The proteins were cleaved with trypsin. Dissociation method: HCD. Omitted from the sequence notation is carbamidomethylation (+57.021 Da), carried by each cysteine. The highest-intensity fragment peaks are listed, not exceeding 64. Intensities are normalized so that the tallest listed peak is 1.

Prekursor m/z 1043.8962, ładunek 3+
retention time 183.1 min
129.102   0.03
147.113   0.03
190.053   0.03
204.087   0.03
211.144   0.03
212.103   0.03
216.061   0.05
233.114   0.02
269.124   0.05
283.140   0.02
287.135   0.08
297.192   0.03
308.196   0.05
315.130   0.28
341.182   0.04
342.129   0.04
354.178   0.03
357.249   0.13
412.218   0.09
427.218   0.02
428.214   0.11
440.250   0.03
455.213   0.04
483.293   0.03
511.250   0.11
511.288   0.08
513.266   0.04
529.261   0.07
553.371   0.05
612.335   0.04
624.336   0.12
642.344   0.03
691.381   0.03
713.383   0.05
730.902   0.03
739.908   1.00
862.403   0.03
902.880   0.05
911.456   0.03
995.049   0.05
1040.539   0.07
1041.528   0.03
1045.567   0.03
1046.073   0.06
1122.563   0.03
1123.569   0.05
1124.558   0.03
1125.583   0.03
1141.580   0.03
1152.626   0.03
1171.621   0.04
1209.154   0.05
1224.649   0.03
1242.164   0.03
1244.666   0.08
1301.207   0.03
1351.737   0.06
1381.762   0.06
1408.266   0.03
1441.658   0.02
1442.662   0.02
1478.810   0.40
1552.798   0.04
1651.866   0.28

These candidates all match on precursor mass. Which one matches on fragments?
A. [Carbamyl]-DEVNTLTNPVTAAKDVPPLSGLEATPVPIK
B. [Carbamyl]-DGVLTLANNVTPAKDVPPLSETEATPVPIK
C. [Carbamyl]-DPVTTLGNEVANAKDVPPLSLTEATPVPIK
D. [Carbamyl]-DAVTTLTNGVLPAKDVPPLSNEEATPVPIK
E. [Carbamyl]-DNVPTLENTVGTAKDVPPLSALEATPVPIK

B. Counting the matched b and y ions gives 3 for A, 25 for B, 3 for C, 3 for D and 3 for E.

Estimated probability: 99%
Peaks accounted for: 147.113 y1, 357.249 y3, 553.371 y5, 1171.621 y11, 1381.762 y13, 691.381 y13++, 1478.810 y14, 739.908 y14++, 995.049 y19++, 1045.567 y20++, 1209.154 y23++, 1244.666 y24++, 1301.207 y25++, 1351.737 y26++, 1408.266 y27++, 216.061 b2, 315.130 b3, 428.214 b4, 529.261 b5, 642.344 b6, 713.383 b7, 1040.539 b10, 1141.580 b11, 1552.798 b15, 1651.866 b16, 129.102 y1-H2O, 730.902 y14-H2O++, 511.250 b5-H2O, 624.336 b6-H2O, 1123.569 b11-H2O, 1124.558 b11-NH3, 287.135 a3, 211.144 internal-PL, 297.192 internal-PAK, 308.196 internal-PPL, 412.218 internal-NVTP, 427.218 internal-PLSE, 440.250 internal-KDVP, 511.288 internal-PAKDV, 1046.073 y20++ isotope